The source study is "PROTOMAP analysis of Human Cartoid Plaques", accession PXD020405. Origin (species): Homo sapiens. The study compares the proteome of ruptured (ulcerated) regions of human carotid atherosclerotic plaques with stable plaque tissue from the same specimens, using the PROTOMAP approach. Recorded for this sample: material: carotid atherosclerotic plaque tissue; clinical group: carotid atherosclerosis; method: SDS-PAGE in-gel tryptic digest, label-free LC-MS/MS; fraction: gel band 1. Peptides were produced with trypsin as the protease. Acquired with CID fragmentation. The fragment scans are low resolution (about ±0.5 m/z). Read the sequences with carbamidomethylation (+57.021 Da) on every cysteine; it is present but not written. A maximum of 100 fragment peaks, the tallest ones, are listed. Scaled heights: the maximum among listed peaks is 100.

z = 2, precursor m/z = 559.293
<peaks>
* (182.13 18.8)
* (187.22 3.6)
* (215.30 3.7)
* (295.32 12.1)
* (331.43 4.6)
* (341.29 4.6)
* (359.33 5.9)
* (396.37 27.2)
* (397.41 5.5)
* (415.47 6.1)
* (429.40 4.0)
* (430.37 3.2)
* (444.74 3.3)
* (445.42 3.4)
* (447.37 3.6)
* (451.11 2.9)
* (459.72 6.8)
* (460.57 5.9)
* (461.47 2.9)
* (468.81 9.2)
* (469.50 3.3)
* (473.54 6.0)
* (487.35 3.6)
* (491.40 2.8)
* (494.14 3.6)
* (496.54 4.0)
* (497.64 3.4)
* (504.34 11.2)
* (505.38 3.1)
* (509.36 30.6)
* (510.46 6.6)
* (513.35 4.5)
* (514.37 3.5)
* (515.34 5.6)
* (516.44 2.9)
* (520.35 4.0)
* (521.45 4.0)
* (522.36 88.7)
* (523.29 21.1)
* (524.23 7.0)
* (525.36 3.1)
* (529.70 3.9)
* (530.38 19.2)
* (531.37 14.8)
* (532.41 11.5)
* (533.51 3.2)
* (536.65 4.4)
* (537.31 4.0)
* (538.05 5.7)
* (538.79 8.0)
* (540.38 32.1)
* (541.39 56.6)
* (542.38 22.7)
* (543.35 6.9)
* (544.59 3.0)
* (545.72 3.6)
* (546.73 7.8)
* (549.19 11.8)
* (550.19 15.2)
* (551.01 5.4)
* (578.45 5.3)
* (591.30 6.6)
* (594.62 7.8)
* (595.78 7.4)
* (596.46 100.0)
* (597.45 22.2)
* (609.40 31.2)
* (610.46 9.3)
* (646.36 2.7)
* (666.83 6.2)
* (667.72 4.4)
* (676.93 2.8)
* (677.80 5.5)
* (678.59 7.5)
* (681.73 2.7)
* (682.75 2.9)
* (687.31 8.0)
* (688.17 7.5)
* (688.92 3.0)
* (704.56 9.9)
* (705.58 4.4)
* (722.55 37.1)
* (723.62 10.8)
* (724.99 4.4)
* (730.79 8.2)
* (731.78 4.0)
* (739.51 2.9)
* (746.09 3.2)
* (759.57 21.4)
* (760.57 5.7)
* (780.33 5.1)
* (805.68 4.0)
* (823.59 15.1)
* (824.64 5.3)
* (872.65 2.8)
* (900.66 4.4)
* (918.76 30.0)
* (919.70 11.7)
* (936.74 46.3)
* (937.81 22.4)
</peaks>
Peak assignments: 182.13 = y1, 295.32 = y2, 396.37 = y3, 509.36 = y4, 596.46 = y5, 759.57 = y6, 872.65 = y7, 359.33 = b4, 522.36 = b5, 609.40 = b6, 722.55 = b7, 823.59 = b8, 936.74 = b9, 491.40 = y4-H2O, 578.45 = y5-H2O, 341.29 = b4-H2O, 504.34 = b5-H2O, 704.56 = b7-H2O, 331.43 = a4, 397.41 = y3 M+1, 505.38 = b5-H2O M+1, 510.46 = y4 M+1, 523.29 = b5 M+1, 597.45 = y5 M+1, 610.46 = b6 M+1, 705.58 = b7-H2O M+1, 723.62 = b7 M+1, 760.57 = y6 M+1, 824.64 = b8 M+1, 937.81 = b9 M+1
ID: SGTLYSLTLY [99%]
Chemical formula: C52H80N10O17; Backbone bonds with an ion: 7 of 9; Measured neutral mass: 1116.571 Da; Order taken from the database: S1-T3